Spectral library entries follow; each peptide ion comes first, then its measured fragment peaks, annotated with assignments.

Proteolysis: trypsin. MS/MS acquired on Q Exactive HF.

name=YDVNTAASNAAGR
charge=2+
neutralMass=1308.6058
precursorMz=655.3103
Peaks
129.1026 (rel. 37)
133.0607 (rel. 28)
136.0758 (rel. 367) "immonium Y"
145.0980 (rel. 33) "internal-TA-CO"
173.0922 (rel. 41) "internal-TA"
175.1190 (rel. 59) "y1"
187.1079 (rel. 35)
188.1040 (rel. 31) "internal-NT-CO"
198.0877 (rel. 35) "internal-NT-H2O"
207.1134 (rel. 41)
214.1186 (rel. 117) "internal-VN"
216.0974 (rel. 136) "internal-NT"
232.1404 (rel. 80) "y2"
233.0926 (rel. 102)
248.0888 (rel. 33)
251.1028 (rel. 209) "a2"
269.1245 (rel. 36) "internal-NTA-H2O"
279.0974 (rel. 683) "b2"
287.1360 (rel. 36) "internal-NTA"
297.1558 (rel. 48) "internal-VNT-H2O"
303.1781 (rel. 68) "y3"
315.1671 (rel. 50) "internal-VNT"
329.1458 (rel. 28) "internal-DVN"
332.1595 (rel. 35)
339.6886 (rel. 35)
348.6929 (rel. 32)
350.1750 (rel. 28) "a3"
368.1931 (rel. 26)
374.2139 (rel. 71) "y4"
378.1652 (rel. 118) "b3"
389.2203 (rel. 106)
398.2243 (rel. 62)
400.7025 (rel. 60) "y9-H2O++"
412.1790 (rel. 26)
447.1876 (rel. 28)
447.7602 (rel. 102)
457.7263 (rel. 100) "y10-H2O++"
458.2211 (rel. 101) "y10-NH3++"
477.1648 (rel. 26)
488.2566 (rel. 111) "y5"
492.2107 (rel. 42) "b4"
494.1926 (rel. 32)
507.2612 (rel. 50) "y11-H2O++"
507.7596 (rel. 58) "y11-H2O++ 13C"
575.2914 (rel. 487) "y6"
593.2592 (rel. 42) "b5"
628.3144 (rel. 28) "y7-H2O"
646.3268 (rel. 999) "y7"
646.8026 (rel. 35) "p-NH3++"
700.3325 (rel. 27) "y8-NH3"
717.3643 (rel. 893) "y8"
795.4438 (rel. 30)
796.4407 (rel. 58)
800.3938 (rel. 71) "y9-H2O"
818.4113 (rel. 650) "y9"
894.5148 (rel. 54)
914.4431 (rel. 128) "y10-H2O"
915.4312 (rel. 218) "y10-NH3"
932.4548 (rel. 766) "y10"
943.4219 (rel. 31)
993.5796 (rel. 40)
1014.5088 (rel. 57)
1031.5269 (rel. 140) "y11"
1146.5513 (rel. 70) "y12"
How sure: 99%

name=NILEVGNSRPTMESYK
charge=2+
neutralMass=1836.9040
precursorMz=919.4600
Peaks
129.1021 (rel. 125) "y1-H2O"
130.0860 (rel. 93) "y1-NH3"
136.0757 (rel. 109) "immonium Y"
147.1131 (rel. 152) "y1"
155.1174 (rel. 63)
183.1131 (rel. 67)
200.1394 (rel. 999) "a2"
228.1342 (rel. 760) "b2"
243.1333 (rel. 126) "internal-LE"
310.1750 (rel. 159) "y2"
341.2193 (rel. 389) "b3"
342.2161 (rel. 45)
357.1775 (rel. 46)
397.2088 (rel. 260) "y3"
470.2613 (rel. 404) "b4"
541.3329 (rel. 51)
635.2963 (rel. 71) "y11++"
657.2917 (rel. 47) "y5"
684.8339 (rel. 210) "y12++"
740.3519 (rel. 48) "y13-H2O++"
749.3562 (rel. 91) "y13++"
749.8510 (rel. 106) "y13++ 13C"
756.3730 (rel. 54) "b14-NH3++"
772.9263 (rel. 47)
805.8965 (rel. 470) "y14++"
855.3905 (rel. 192) "y7"
862.4366 (rel. 85) "y15++"
862.9406 (rel. 109) "y15++ 13C"
867.4226 (rel. 77)
886.4800 (rel. 105)
888.4387 (rel. 49)
901.9514 (rel. 45)
902.4438 (rel. 58)
909.9860 (rel. 51)
910.4507 (rel. 159) "p-H2O++"
910.9503 (rel. 372) "p-NH3++"
972.4691 (rel. 47)
983.5262 (rel. 169) "b9"
1098.5328 (rel. 108) "y9"
1181.6266 (rel. 48) "b11"
1195.5376 (rel. 53) "y10-NH3"
1212.5657 (rel. 128) "y10"
1214.5781 (rel. 53)
1251.5712 (rel. 62) "y11-H2O"
1252.5682 (rel. 93) "y11-NH3"
1269.5872 (rel. 731) "y11"
1312.6714 (rel. 59) "b12"
1351.6052 (rel. 77)
1352.6293 (rel. 46)
1368.6588 (rel. 498) "y12"
1370.6332 (rel. 79)
1441.7169 (rel. 216) "b13"
1465.6627 (rel. 48)
1479.6925 (rel. 91) "y13-H2O"
1480.6720 (rel. 79) "y13-NH3"
1497.6967 (rel. 394) "y13"
1498.6980 (rel. 396) "y13 13C"
1528.7535 (rel. 174) "b14"
1529.7329 (rel. 97)
1610.7838 (rel. 334) "y14"
1663.7924 (rel. 70)
1691.7988 (rel. 115) "b15"
1692.8282 (rel. 73)
1693.7847 (rel. 56)
How sure: 99%

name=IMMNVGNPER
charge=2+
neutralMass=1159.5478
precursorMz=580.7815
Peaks
84.0448 (rel. 75) "immonium E-H2O"
84.0813 (rel. 262)
86.0970 (rel. 920) "immonium L/I"
87.0556 (rel. 58) "immonium N"
101.0710 (rel. 75)
104.0531 (rel. 229) "immonium M"
110.0717 (rel. 180)
120.0810 (rel. 370)
129.1024 (rel. 325)
130.0859 (rel. 83)
136.0758 (rel. 206)
143.1173 (rel. 99)
147.1124 (rel. 120)
157.1335 (rel. 67)
159.1128 (rel. 80)
169.1335 (rel. 697)
173.1281 (rel. 105)
175.1191 (rel. 277) "y1"
185.1647 (rel. 48)
199.1797 (rel. 144)
201.1232 (rel. 88)
217.1137 (rel. 49)
217.1369 (rel. 887) "a2"
219.1487 (rel. 131)
221.1279 (rel. 70)
245.1316 (rel. 460) "b2"
246.0900 (rel. 175) "internal-MN"
317.1075 (rel. 54)
341.1801 (rel. 58)
345.1573 (rel. 52) "internal-MNV"
361.1967 (rel. 84)
377.1301 (rel. 87) "internal-MMN"
384.1870 (rel. 130) "y3-NH3"
401.2167 (rel. 253) "y3"
449.2145 (rel. 77)
490.2151 (rel. 66) "b4"
515.2570 (rel. 89) "y4"
531.2438 (rel. 58)
567.2933 (rel. 58)
572.2786 (rel. 999) "y5"
578.3434 (rel. 66)
589.2882 (rel. 51) "b5"
629.3563 (rel. 87)
632.2808 (rel. 55)
668.3278 (rel. 49)
671.3467 (rel. 344) "y6"
706.3363 (rel. 90)
707.3502 (rel. 52)
730.3503 (rel. 52)
734.3801 (rel. 73)
748.4054 (rel. 69)
748.9185 (rel. 50)
757.3738 (rel. 70)
768.3624 (rel. 66) "y7-NH3"
785.2406 (rel. 48)
785.3917 (rel. 627) "y7"
787.3817 (rel. 245)
805.9025 (rel. 70)
899.4070 (rel. 101) "y8-NH3"
915.4316 (rel. 85)
916.4307 (rel. 805) "y8"
947.4958 (rel. 53)
1022.5669 (rel. 59)
1047.4592 (rel. 124)
How sure: 99%

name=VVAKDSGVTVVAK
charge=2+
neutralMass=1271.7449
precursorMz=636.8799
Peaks
110.0712 (rel. 68)
129.1022 (rel. 999) "y1-H2O"
130.0864 (rel. 123) "y1-NH3"
147.1125 (rel. 337) "y1"
164.4614 (rel. 61)
171.1493 (rel. 612) "a2"
175.1189 (rel. 198)
195.0762 (rel. 153)
199.1070 (rel. 95)
199.1435 (rel. 492) "b2"
200.1393 (rel. 427) "y2-H2O"
212.1034 (rel. 71)
218.1493 (rel. 510) "y2"
226.1163 (rel. 71)
227.1012 (rel. 127)
245.4882 (rel. 60)
270.1786 (rel. 98) "b3"
306.1099 (rel. 71)
315.1666 (rel. 60) "internal-AKD"
317.2180 (rel. 140) "y3"
324.1169 (rel. 76)
341.1453 (rel. 68)
402.1980 (rel. 60) "internal-AKDS"
420.2311 (rel. 61) "b9-H2O++"
469.7686 (rel. 139) "b10-H2O++"
470.2610 (rel. 62) "b10-NH3++"
497.7922 (rel. 236)
502.2959 (rel. 277) "y10++"
508.2714 (rel. 67)
513.3035 (rel. 88) "b5"
537.8091 (rel. 391) "y11++"
553.3129 (rel. 86)
559.2761 (rel. 90)
559.6434 (rel. 74)
587.3421 (rel. 192) "y12++"
592.3240 (rel. 104)
597.9930 (rel. 511)
598.3295 (rel. 585)
598.6567 (rel. 307)
618.3635 (rel. 115)
627.8522 (rel. 77)
630.3317 (rel. 83)
630.6746 (rel. 124)
673.4232 (rel. 101) "y7"
682.4096 (rel. 88)
682.9109 (rel. 91)
739.9200 (rel. 94)
740.4141 (rel. 97)
758.4043 (rel. 90)
760.4507 (rel. 226) "y8"
774.9120 (rel. 87)
777.4231 (rel. 74)
783.4395 (rel. 336)
785.4217 (rel. 65)
839.4639 (rel. 189) "b9-H2O"
847.9658 (rel. 110)
857.4720 (rel. 253) "b9"
866.4718 (rel. 63)
875.4812 (rel. 690) "y9"
928.5182 (rel. 93)
956.5311 (rel. 194) "b10"
994.5777 (rel. 358)
1003.5789 (rel. 281) "y10"
1074.6178 (rel. 419) "y11"
How sure: 99%

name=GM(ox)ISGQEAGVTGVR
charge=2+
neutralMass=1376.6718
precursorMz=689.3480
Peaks
113.0711 (rel. 65)
124.0396 (rel. 340)
129.1021 (rel. 68)
141.0661 (rel. 49) "b2-CH4SO"
147.1128 (rel. 29)
170.0916 (rel. 46)
172.0710 (rel. 28)
173.1287 (rel. 30) "internal-IS-CO"
175.1190 (rel. 187) "y1"
181.0604 (rel. 107)
182.0674 (rel. 28)
186.0874 (rel. 35) "internal-GQ"
188.0375 (rel. 345)
198.0874 (rel. 30)
201.1232 (rel. 105) "internal-IS"
205.0642 (rel. 999) "b2"
233.1318 (rel. 33)
245.0586 (rel. 35)
254.1491 (rel. 57) "b3-CH4SO"
262.0860 (rel. 167)
271.1389 (rel. 35)
274.1873 (rel. 31) "y2"
290.1526 (rel. 57) "a3"
306.1443 (rel. 27)
318.1483 (rel. 166) "b3"
324.1563 (rel. 54)
331.2085 (rel. 105) "y3"
341.1811 (rel. 53) "b4-CH4SO"
345.1215 (rel. 93)
363.1334 (rel. 54)
388.2299 (rel. 44)
405.1810 (rel. 132) "b4"
432.2569 (rel. 243) "y4"
458.2085 (rel. 39)
459.2664 (rel. 59)
530.3040 (rel. 67)
531.3172 (rel. 40)
587.3193 (rel. 29) "y12++"
588.3466 (rel. 398) "y6"
641.3080 (rel. 27)
648.8301 (rel. 36)
657.3448 (rel. 103) "p-CH4SO++"
658.3652 (rel. 109)
659.3827 (rel. 464) "y7"
770.4166 (rel. 36) "y8-H2O"
773.3862 (rel. 93)
788.4277 (rel. 453) "y8"
884.4171 (rel. 28)
899.4484 (rel. 47)
902.4336 (rel. 315)
916.4807 (rel. 155) "y9"
956.4808 (rel. 56) "y10-NH3"
973.5067 (rel. 727) "y10"
1006.5230 (rel. 28)
1015.5142 (rel. 125)
1042.5284 (rel. 64) "y11-H2O"
1043.5092 (rel. 81) "y11-NH3"
1060.5378 (rel. 999) "y11"
1061.2991 (rel. 39)
1098.5607 (rel. 29)
1116.5653 (rel. 198)
1156.5848 (rel. 27)
1173.6199 (rel. 304) "y12"
1175.6047 (rel. 41)
How sure: 90%

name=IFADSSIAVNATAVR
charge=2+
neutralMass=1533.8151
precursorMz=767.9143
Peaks
110.0714 (rel. 65)
120.0810 (rel. 610) "immonium F"
129.1024 (rel. 175)
130.0863 (rel. 61)
136.0756 (rel. 337)
147.1129 (rel. 90)
175.1188 (rel. 178) "y1"
177.1023 (rel. 69)
187.0710 (rel. 75) "internal-AD"
221.0918 (rel. 227)
233.1648 (rel. 562) "a2"
248.1602 (rel. 189)
261.1595 (rel. 406) "b2"
274.1019 (rel. 47) "internal-ADS"
274.1875 (rel. 47) "y2"
278.1138 (rel. 460)
332.1964 (rel. 54) "b3"
334.1382 (rel. 154) "internal-FAD"
343.1243 (rel. 55)
345.1552 (rel. 70)
347.2280 (rel. 82)
397.1867 (rel. 267)
418.2706 (rel. 91)
432.1845 (rel. 45)
446.2725 (rel. 65) "y4"
447.2234 (rel. 80) "b4"
456.2918 (rel. 76)
508.2122 (rel. 50)
517.3074 (rel. 82) "y5"
532.3087 (rel. 153)
534.2440 (rel. 50)
569.2751 (rel. 48)
579.2487 (rel. 72)
592.2221 (rel. 54)
603.2797 (rel. 87) "b6-H2O"
619.3571 (rel. 150)
628.3779 (rel. 61)
631.3512 (rel. 373) "y6"
645.3961 (rel. 100)
722.3561 (rel. 48)
730.4197 (rel. 392) "y7"
759.4482 (rel. 126)
791.3953 (rel. 75)
801.4569 (rel. 999) "y8"
844.4587 (rel. 88)
878.4362 (rel. 129)
914.5394 (rel. 386) "y9"
938.4429 (rel. 428)
943.5314 (rel. 87)
949.4716 (rel. 67)
1001.5773 (rel. 361) "y10"
1009.4802 (rel. 385)
1032.5175 (rel. 56)
1056.6141 (rel. 90)
1088.6062 (rel. 351) "y11"
1110.5275 (rel. 447)
1155.6644 (rel. 51)
1203.6283 (rel. 354) "y12"
1256.6616 (rel. 61) "y13-H2O"
1257.6229 (rel. 47)
1258.6107 (rel. 51)
1274.6691 (rel. 512) "y13"
1314.6204 (rel. 56)
1371.6388 (rel. 51)
How sure: 99%